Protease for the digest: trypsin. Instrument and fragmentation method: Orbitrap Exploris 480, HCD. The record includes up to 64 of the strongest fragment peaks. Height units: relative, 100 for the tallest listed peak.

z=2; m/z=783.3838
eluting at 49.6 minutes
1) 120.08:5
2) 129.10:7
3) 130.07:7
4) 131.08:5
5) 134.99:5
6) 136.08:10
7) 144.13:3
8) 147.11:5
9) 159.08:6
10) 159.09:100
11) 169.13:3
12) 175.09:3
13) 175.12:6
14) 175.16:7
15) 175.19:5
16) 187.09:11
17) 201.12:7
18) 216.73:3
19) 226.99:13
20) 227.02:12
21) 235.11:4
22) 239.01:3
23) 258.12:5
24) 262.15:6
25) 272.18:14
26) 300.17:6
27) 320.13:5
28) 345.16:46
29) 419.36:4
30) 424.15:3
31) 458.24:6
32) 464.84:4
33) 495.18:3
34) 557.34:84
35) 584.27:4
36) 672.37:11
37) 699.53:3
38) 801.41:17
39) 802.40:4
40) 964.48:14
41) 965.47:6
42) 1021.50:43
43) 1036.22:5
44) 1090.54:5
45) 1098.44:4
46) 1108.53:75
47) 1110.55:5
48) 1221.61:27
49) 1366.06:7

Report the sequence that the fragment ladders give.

Taking the precursor at m/z 783.3838 with its charge of 2+, we get a neutral mass of 1564.753 Da.

y ions, from the C-terminus, starting at water plus a proton (19.018):
y1 175.12: +156.10 = R
y2 262.15: +87.03 = S
y(n) 557.34: +295.19 = a gap that this step does not resolve
y(n) 672.37: +115.03 = a gap consistent with D
y(n) 801.41: +129.04 = E
y(n) 964.48: +163.07 = Y
y(n) 1021.50: +57.02 = G
y(n) 1108.53: +87.03 = S
y(n) 1221.61: +113.08 = L/I
Subtract the last y ion from the whole peptide (MH+): 344.15 = a gap that this step does not resolve

b series | from N-terminus | start H+ (1.007):
b2 159.08: +158.07 = a gap that may be A + S, or G + T (this step gives no order)
b3 345.16: +186.08 = W
b4 458.24: +113.08 = L/I

Together the steps give [158.07 Da]WLSGYE[115.03 Da][295.19 Da]SR, with each open stretch written as its mass. I and L are not distinguished.

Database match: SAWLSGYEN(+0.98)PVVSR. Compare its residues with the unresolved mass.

SA accounts for the 158.07 gap (calc. 158.069).
N(+0.98) accounts for the 115.03 gap (calc. 115.027).
PVV accounts for the 295.19 gap (calc. 295.190).
Calculated mass 1564.752 Da; observed 1564.753 Da.

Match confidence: 99%
Fragment annotation: a2 = 131.08, immonium Y = 136.08, b2 = 159.08, immonium W = 159.09, y1 = 175.12, internal LS = 201.12, internal AW = 258.12, y2 = 262.15, internal WL-CO = 272.18, internal WL = 300.17, b3 = 345.16, b4 = 458.24, y5 = 557.34, y6 = 672.37, y7 = 801.41, y8 = 964.48, y9 = 1021.50, y10 = 1108.53, y11 = 1221.61